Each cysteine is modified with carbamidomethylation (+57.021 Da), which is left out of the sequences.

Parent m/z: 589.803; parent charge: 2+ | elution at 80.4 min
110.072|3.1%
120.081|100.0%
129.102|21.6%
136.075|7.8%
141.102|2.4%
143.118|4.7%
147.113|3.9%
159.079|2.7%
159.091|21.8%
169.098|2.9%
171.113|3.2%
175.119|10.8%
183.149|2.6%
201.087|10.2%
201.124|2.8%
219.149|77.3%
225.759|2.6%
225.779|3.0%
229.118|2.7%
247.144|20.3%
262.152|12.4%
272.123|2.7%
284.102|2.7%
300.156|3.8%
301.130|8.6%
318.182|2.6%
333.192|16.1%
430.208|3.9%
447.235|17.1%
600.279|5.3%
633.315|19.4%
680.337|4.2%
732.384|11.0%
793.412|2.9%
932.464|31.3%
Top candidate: FVAEVWNWK
Match probability: 99%
Monoisotopic mass: 1177.5920 Da | Intensity explained: 82% | Bond coverage: 6 of 8 | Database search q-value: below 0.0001 | Protein: valine--tRNA ligase (LOC101250918, A0A3Q7HVX8) | Position in protein: 215-223 | Taxon: Solanum lycopersicum
Ions assigned: 120.08: imm. F, 129.10: y1-H2O, 143.12: internal VA-CO, 147.11: y1, 159.09: imm. W, 171.11: internal VA, 201.09: internal AE, 201.12: internal EV-CO, 219.15: a2, 229.12: internal EV, 247.14: b2, 300.16: internal VAE, 301.13: internal WN, 318.18: b3, 333.19: y2, 430.21: y3-NH3, 447.24: y3, 633.32: y4, 932.46: y7

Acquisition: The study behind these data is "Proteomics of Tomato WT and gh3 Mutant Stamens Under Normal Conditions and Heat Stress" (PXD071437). The material is from Solanum lycopersicum. The sample: strain: Micro-Tom; material: stamens from 10 mm floral buds. The digest was prepared with trypsin. Measured on Q Exactive.